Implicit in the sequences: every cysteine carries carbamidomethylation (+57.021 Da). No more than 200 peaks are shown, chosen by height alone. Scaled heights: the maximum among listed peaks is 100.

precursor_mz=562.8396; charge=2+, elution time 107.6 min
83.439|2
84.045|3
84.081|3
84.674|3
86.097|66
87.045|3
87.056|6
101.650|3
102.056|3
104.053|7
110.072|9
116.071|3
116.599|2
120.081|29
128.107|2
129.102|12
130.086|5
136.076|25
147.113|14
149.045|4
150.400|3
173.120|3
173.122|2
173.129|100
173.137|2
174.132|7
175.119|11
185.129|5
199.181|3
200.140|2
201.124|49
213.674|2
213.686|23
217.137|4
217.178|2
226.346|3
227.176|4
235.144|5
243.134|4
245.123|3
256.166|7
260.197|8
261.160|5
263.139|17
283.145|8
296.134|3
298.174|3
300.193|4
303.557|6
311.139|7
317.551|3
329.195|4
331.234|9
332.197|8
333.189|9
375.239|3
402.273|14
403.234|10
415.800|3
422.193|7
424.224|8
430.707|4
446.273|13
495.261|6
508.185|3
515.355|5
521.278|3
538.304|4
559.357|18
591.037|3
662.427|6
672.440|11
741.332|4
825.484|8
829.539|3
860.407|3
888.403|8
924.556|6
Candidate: SLVYFLAALK (0.99)
Mods: none
Chemical formula: C56H89N11O13
Mass error: +0.5 ppm
Share of listed intensity explained: 66%
Bond coverage: 8 of 9
Neutral mass: 1123.665 Da
Ions assigned: imm(K-NH3) (84.08) | imm(L/I) (86.10) | imm(F) (120.08) | y1-H2O (129.10) | y1-NH3 (130.09) | imm(Y) (136.08) | y1 (147.11) | a2 (173.13) | a2 isotope (174.13) | LA internal (185.13) | b2 (201.12) | VY-CO internal (235.14) | LAA internal (256.17) | y2 (260.20) | FL internal (261.16) | VY internal (263.14) | YF-CO internal (283.15) | b3 (300.19) | YF internal (311.14) | y3 (331.23) | FLA internal (332.20) | y4 (402.27) | FLAA internal (403.23) | YFL internal (424.22) | YFLA internal (495.26) | y5 (515.36) | y6 (662.43) | y7 (825.48) | y8 (924.56)

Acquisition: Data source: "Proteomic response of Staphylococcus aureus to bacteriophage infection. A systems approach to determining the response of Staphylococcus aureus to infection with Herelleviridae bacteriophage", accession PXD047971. Sampled organism(s): Staphylococcus aureus. Cells were lysed with lysostaphin and deoxycholate, reduced with TCEP, alkylated with chloroacetamide, precipitated with chloroform-methanol, digested with trypsin and desalted on C18. Analysis was by nanoLC reversed-phase C18 on a Q Exactive HF-X with nano-ESI. The proteins underwent trypsin digestion.